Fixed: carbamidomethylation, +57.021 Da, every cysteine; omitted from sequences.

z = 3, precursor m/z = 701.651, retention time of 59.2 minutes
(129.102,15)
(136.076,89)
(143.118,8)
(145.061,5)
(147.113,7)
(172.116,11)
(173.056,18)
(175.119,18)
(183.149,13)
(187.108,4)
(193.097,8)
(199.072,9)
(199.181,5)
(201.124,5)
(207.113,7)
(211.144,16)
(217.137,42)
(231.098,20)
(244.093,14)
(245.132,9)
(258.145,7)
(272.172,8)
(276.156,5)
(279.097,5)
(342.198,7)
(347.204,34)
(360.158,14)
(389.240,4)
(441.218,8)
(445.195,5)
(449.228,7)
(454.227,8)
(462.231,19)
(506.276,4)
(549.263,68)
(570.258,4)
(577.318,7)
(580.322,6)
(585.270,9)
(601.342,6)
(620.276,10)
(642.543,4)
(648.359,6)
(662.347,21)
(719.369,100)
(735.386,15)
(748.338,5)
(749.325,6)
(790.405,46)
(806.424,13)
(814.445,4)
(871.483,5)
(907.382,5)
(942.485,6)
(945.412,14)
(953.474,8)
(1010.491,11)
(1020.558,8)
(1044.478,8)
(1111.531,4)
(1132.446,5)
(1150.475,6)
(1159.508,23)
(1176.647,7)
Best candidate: DGAPLMYDETGYAGLSDTAR, secure, 99%
Modifications: none
Molecular formula: C89H135N23O34S
Theoretical neutral mass: 2101.9262 Da
Explained intensity: 69%
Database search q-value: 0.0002
Species: Mycobacterium tuberculosis
Order taken from the database: D1-G2, P4-L5, D8-E9, T18-A19
Ion assignments:
| m/z | ion |
|---|---|
| 136.08 | Imm-Y |
| 145.06 | a2 |
| 173.06 | b2 |
| 175.12 | y1 |
| 183.15 | int. PL-CO |
| 201.12 | int. LS |
| 211.14 | int. PL |
| 217.14 | int. LM-CO |
| 231.10 | int. ET |
| 244.09 | b3 |
| 245.13 | int. LM |
| 258.15 | int. GLS |
| 279.10 | int. YD |
| 347.20 | y3 |
| 454.23 | b5 |
| 462.23 | y4 |
| 549.26 | y5 |
| 585.27 | b6 |
| 620.28 | int. PLMYD |
| 662.35 | y6 |
| 719.37 | y7 |
| 748.34 | b7 |
| 749.33 | int. PLMYDE |
| 790.41 | y8 |
| 953.47 | y9 |
| 1010.49 | y10 |
| 1111.53 | y11 |
| 1150.48 | b11 |

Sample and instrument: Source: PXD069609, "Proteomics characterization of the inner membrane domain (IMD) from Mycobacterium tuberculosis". Organism of origin: Mycobacterium tuberculosis TBR27. Recorded for this sample: material: inner membrane domain fraction; medium: Middlebrook 7H9 with OADC. Proteolysis was carried out with trypsin. The instrument used was Q Exactive.